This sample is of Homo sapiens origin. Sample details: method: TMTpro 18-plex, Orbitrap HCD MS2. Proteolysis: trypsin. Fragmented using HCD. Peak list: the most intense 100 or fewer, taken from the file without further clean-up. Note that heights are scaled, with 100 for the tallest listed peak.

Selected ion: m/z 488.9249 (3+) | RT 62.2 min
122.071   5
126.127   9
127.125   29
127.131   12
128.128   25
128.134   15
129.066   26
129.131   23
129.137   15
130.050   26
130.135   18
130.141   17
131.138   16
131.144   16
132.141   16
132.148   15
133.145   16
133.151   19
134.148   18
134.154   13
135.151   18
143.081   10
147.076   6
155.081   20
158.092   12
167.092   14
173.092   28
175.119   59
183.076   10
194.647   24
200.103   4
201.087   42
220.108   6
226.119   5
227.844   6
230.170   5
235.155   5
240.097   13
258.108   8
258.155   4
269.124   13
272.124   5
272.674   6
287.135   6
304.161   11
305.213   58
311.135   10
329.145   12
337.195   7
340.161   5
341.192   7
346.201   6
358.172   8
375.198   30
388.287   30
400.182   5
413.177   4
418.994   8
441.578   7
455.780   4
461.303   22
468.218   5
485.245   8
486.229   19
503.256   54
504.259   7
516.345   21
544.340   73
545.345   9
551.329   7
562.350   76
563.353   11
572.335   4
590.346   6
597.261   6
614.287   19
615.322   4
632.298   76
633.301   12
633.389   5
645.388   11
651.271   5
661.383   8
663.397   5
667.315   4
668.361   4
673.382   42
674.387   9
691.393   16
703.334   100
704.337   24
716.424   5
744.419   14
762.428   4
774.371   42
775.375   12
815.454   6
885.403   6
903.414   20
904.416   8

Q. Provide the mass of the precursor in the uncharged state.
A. First m/z − 1.00728, then × 3: 1463.753 Da.

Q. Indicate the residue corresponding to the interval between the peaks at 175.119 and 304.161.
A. The match is glutamate (E): gap 129.042, residue mass 129.043.

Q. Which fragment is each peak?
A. 175.119 -> y1; 304.161 -> y2; 375.198 -> y3; 503.256 -> y4; 632.298 -> y5; 703.334 -> y6; 774.371 -> y7; 903.414 -> y8; 668.361 -> y9++; 562.350 -> b2; 691.393 -> b3; 346.201 -> b3++; 762.428 -> b4; 158.092 -> y1-NH3; 287.135 -> y2-NH3; 358.172 -> y3-NH3; 485.245 -> y4-H2O; 486.229 -> y4-NH3; 614.287 -> y5-H2O; 885.403 -> y8-H2O; 544.340 -> b2-H2O; 272.674 -> b2-H2O++; 673.382 -> b3-H2O; 337.195 -> b3-H2O++; 744.419 -> b4-H2O; 815.454 -> b5-H2O; 663.397 -> a3; 143.081 -> int AA; 173.092 -> int EA-CO; 183.076 -> int EA-H2O; 200.103 -> int QA; 201.087 -> int EA; 240.097 -> int EQ-H2O; 258.108 -> int EQ; 272.124 -> int EAA; 311.135 -> int AEQ-H2O; 329.145 -> int AEQ; 400.182 -> int AAEQ; 633.389 -> int K[TMTpro]EA; 305.213 -> intact tag; 126.127 -> reporter; 127.125 -> reporter; 127.131 -> reporter; 128.128 -> reporter; 128.134 -> reporter; 129.131 -> reporter; 129.137 -> reporter; 130.135 -> reporter; 130.141 -> reporter; 131.138 -> reporter; 131.144 -> reporter; 132.141 -> reporter; 132.148 -> reporter; 133.145 -> reporter; 133.151 -> reporter; 134.148 -> reporter; 134.154 -> reporter; 135.151 -> reporter; 504.259 -> y4 isotope; 545.345 -> b2-H2O isotope; 563.353 -> b2 isotope; 633.301 -> y5 isotope; 674.387 -> b3-H2O isotope; 704.337 -> y6 isotope; 775.375 -> y7 isotope; 904.416 -> y8 isotope

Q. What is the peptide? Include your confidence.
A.
1. EK[TMTpro]EAAEQAER (prob. 99%)

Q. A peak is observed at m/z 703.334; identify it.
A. The signal at m/z 703.334 corresponds to y6, namely the last 6 residues (AEQAER), charge 1+.

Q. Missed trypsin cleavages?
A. missed=1; after K2.

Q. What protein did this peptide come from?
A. SWI/SNF-related matrix-associated actin-dependent regulator of chromatin subfamily E member 1 (SMARCE1, Q969G3), residues 304 to 313.

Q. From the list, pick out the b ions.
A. b2, b3 and b4.